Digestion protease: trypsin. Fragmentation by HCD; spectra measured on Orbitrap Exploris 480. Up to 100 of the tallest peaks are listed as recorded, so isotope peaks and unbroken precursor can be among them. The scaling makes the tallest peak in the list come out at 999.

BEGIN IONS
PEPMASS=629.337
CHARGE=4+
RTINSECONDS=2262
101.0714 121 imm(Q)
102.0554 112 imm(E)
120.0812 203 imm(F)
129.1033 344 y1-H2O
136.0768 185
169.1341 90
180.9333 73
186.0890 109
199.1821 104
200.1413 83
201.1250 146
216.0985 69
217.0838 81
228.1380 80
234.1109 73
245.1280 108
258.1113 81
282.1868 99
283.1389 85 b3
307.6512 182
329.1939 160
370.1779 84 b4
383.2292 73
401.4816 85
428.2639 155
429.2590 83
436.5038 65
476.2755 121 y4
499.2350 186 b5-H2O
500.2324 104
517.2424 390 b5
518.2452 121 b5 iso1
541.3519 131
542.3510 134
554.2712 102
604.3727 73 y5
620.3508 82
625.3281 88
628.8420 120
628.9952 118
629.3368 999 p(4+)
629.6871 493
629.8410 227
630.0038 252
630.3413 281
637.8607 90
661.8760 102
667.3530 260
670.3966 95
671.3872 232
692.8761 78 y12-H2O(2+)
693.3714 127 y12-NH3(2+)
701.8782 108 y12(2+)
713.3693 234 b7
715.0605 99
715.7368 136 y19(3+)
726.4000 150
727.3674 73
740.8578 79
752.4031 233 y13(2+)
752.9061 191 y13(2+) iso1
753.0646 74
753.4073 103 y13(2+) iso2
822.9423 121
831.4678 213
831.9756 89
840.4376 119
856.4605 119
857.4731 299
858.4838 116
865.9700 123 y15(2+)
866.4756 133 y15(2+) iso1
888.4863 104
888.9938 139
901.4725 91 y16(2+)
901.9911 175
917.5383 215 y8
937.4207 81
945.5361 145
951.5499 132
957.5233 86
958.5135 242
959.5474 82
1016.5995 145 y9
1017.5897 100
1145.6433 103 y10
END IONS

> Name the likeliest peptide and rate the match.
PANSFPVANLTEQEVAEIKSLEK (confidence 0.99)
Likely interfering peptide: LSVTWELVPGR [z=2] - b2 = 201.1250, y3 = 329.1939, y4 = 428.2639, y5 = 541.3519, y6 = 670.3966, y8 = 957.5233